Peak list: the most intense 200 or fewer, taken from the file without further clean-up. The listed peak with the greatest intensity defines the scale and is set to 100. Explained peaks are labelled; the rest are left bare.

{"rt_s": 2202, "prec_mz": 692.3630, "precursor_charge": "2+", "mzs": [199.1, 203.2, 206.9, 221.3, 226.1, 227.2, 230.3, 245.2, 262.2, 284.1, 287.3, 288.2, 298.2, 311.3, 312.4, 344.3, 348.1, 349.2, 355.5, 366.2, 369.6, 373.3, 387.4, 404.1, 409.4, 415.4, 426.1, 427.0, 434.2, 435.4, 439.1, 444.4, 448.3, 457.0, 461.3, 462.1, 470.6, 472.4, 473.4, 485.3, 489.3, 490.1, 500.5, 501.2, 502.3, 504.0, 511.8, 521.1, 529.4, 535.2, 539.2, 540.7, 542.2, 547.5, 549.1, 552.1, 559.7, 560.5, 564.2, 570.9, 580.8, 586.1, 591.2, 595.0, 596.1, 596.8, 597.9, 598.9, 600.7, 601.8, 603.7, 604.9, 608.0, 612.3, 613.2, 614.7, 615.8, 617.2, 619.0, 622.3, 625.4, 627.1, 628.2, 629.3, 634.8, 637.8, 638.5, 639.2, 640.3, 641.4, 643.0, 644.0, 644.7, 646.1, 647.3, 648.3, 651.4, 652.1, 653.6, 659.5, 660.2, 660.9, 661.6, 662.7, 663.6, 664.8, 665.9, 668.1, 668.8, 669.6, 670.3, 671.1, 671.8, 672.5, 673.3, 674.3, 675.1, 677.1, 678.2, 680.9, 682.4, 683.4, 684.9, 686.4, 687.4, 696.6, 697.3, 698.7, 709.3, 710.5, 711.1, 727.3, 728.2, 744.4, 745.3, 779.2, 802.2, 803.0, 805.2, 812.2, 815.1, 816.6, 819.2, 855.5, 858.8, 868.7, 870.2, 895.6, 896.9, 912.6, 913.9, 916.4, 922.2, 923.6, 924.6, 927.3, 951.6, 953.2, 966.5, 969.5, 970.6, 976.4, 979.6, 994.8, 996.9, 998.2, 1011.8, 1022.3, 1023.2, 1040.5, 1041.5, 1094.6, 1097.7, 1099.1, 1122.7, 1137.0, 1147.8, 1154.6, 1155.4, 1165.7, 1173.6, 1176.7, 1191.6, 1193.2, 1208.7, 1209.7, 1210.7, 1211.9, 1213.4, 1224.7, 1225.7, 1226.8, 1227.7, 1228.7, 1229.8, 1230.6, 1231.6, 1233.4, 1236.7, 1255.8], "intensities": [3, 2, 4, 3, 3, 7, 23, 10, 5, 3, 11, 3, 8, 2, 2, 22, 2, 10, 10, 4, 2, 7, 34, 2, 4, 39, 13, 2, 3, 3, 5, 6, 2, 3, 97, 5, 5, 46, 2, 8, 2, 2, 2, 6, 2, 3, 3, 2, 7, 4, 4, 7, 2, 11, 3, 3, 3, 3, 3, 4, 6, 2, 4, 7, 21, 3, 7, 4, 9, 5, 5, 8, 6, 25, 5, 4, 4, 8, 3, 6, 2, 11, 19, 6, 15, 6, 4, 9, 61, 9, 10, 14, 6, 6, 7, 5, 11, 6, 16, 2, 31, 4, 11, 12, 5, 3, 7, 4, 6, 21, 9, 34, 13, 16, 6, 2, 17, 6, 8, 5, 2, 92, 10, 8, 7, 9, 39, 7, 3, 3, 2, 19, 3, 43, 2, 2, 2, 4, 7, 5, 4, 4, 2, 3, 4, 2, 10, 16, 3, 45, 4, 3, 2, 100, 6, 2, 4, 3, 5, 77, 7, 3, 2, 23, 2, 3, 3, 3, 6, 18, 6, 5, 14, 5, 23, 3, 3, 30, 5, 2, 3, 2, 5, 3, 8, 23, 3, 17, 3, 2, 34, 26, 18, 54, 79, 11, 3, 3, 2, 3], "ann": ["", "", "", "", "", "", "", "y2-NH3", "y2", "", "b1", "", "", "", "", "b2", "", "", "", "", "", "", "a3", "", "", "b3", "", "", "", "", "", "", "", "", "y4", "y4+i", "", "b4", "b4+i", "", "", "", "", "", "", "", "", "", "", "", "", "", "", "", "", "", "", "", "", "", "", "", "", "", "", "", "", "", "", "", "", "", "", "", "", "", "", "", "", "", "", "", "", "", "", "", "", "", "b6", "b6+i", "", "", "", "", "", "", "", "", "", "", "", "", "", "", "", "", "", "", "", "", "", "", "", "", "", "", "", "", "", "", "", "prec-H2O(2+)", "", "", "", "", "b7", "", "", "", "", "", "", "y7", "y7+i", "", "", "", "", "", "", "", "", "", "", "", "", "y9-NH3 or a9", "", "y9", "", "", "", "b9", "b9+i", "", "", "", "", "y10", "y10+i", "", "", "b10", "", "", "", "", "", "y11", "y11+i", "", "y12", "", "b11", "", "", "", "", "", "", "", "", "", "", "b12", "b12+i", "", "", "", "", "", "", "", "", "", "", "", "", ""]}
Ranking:
1) [TMT6plex]-GGAGPAGPEAQSR (confidence 99%)
Mods: a TMT 6/10/11-plex tag on the N-terminus
Formula: C54[13C]4H95N18[15N]O20
Calculated monoisotopic mass: 1382.7105 Da
Precursor mass error: +0.7 ppm
Matched intensity: 41%
Cleavages seen: 10 of 12
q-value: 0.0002
Protein: Uncharacterized protein (PAPYR_1468, A0ABQ8UW69)
Position in protein: 158-170
Taxon: Paratrimastix pyriformis
Neutral mass: 1382.711 Da

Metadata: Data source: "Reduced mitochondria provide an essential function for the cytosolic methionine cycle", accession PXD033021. Sample: Paratrimastix pyriformis. Recorded for this sample: material: cells; tmt channels: differential centrifugation subcellular fractions (LOPIT). Enzyme used for proteolysis: trypsin. Data were collected with CID fragmentation on Orbitrap Fusion. Expect fragment mass errors of up to 0.5 m/z.